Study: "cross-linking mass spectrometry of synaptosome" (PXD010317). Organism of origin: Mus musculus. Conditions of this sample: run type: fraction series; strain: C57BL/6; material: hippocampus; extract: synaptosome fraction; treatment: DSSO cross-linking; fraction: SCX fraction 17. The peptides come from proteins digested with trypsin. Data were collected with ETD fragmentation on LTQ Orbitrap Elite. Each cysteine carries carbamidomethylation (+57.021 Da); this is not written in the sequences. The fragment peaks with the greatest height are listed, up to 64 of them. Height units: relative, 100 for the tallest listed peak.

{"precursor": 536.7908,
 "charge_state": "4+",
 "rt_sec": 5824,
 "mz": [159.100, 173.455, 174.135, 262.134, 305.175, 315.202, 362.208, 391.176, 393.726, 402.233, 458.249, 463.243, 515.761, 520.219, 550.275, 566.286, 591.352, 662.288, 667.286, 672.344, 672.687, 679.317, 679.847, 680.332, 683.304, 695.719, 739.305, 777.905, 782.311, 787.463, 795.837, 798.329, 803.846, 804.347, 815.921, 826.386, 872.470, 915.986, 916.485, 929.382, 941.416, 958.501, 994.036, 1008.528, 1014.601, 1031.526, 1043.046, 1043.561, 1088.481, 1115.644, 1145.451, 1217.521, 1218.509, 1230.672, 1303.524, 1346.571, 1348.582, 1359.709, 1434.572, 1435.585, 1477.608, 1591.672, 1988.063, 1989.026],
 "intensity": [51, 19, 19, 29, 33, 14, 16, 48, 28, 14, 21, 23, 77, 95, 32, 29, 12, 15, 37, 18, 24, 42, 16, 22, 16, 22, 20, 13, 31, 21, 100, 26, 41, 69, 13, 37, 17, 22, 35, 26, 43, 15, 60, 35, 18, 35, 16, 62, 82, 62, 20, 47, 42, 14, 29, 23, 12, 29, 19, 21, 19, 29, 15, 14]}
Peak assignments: 159.100 = z1, 315.202 = z2, 393.726 = z6^2, 402.233 = z3, 458.249 = z7^2, 515.761 = z8^2, 566.286 = z9^2, 591.352 = c5, 672.344 = z17^3, 679.847 = z11^2, 777.905 = z13^2, 787.463 = c7, 815.921 = c14^2, 872.470 = c15^2, 915.986 = c16^2, 916.485 = c16^2 iso1, 994.036 = c17^2, 1014.601 = c9, 1031.526 = z8+H, 1115.644 = c10, 1230.672 = c11, 1359.709 = c12
Candidate: LTVPYVPQVTDEDRLSRR
Posterior probability: 98%
Other contenders: none in contention
Elemental formula: C93H154N28O30 | Calculated monoisotopic mass: 2143.1386 Da | Share of listed intensity explained: 31% | Bonds covered: 11 of 17 | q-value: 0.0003 | Organism: Mus musculus | Precursor neutral mass: 2143.134 Da | Stretches of unproven order: T2-Y5, V6-P7, Q8-V9, D13-R14